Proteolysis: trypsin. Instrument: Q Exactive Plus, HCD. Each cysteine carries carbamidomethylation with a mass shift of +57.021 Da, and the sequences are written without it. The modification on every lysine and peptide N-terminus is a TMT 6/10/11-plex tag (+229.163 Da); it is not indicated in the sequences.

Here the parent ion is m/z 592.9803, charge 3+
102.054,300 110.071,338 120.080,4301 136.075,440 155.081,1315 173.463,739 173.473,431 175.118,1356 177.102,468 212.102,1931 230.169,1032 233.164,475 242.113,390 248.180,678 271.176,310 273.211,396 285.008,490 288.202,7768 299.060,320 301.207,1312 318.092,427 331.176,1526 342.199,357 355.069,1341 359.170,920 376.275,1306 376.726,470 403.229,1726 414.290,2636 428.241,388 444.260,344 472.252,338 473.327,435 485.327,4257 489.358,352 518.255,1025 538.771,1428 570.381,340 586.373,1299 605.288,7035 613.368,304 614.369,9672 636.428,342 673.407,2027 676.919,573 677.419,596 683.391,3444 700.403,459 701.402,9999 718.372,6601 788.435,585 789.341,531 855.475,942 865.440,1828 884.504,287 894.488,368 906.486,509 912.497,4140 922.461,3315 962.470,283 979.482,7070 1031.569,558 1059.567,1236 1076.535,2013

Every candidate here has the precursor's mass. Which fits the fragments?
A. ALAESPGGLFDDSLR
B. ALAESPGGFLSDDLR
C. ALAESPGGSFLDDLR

ALAESPGGFLSDDLR (B).

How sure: 99%
Peak labels: {"imm E": 102.054, "imm F": 120.080, "internal PG": 155.081, "y1": 175.118, "internal PGG": 212.102, "cleaved tag": 230.169, "internal SPG": 242.113, "y2-17": 271.176, "a1": 273.211, "y2": 288.202, "b1": 301.207, "internal SDD": 318.092, "internal PGGF": 359.170, "y3": 403.229, "b2": 414.290, "internal PGGFL": 472.252, "b3": 485.327, "y4": 518.255, "y10^2+": 538.771, "a4": 586.373, "y5": 605.288, "b4": 614.369, "a5": 673.407, "b5-18": 683.391, "b5": 701.402, "y6": 718.372, "b7": 855.475, "y7": 865.440, "a8": 884.504, "b8-18": 894.488, "b8": 912.497, "y8": 922.461, "y9": 979.482, "a9": 1031.569, "b9": 1059.567, "y10": 1076.535}